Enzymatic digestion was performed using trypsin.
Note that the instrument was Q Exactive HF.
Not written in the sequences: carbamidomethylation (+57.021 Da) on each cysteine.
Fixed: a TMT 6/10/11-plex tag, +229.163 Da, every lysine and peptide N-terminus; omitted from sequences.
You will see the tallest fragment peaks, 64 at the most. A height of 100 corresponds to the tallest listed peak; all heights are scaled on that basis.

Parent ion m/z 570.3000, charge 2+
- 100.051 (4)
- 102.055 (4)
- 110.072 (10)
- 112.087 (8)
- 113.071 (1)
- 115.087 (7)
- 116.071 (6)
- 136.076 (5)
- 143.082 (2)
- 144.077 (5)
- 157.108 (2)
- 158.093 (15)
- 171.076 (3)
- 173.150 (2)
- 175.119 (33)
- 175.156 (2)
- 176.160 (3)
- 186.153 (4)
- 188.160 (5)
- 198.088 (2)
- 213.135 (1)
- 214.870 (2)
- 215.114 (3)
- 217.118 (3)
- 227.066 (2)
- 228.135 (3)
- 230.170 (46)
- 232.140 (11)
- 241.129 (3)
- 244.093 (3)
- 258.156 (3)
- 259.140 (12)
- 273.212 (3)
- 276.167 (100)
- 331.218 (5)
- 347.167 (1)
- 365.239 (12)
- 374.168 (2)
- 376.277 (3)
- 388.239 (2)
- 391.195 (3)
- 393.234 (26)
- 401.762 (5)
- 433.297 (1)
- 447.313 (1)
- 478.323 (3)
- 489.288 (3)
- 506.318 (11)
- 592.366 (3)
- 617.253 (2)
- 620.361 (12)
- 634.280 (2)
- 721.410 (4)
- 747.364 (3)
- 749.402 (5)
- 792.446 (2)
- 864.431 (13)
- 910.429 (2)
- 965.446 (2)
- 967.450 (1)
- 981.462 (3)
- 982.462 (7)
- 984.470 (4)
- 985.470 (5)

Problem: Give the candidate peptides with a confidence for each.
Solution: YLNEDTR - 99%

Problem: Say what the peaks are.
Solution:
102.055 → Imm-E
112.087 → Imm-R-NH3
136.076 → Imm-Y
157.108 → y1-H2O
158.093 → y1-NH3
175.119 → y1
228.135 → internal LN
230.170 → whole tag
244.093 → internal NE
258.156 → y2-H2O
259.140 → y2-NH3
276.167 → y2
365.239 → a1
374.168 → y3-NH3
391.195 → y3
393.234 → b1
478.323 → a2
506.318 → b2
592.366 → a3
617.253 → y5-NH3
620.361 → b3
634.280 → y5
721.410 → a4
747.364 → y6
749.402 → b4
864.431 → b5

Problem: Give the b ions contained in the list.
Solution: b1, b2, b3, b4 and b5.

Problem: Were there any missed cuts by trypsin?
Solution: None.

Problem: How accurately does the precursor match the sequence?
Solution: Expected m/z 570.2983; deviation +2.9 ppm.

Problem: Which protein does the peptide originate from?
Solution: Fibrillin-1 (Fbn1, Q61554), residues 1640 to 1646.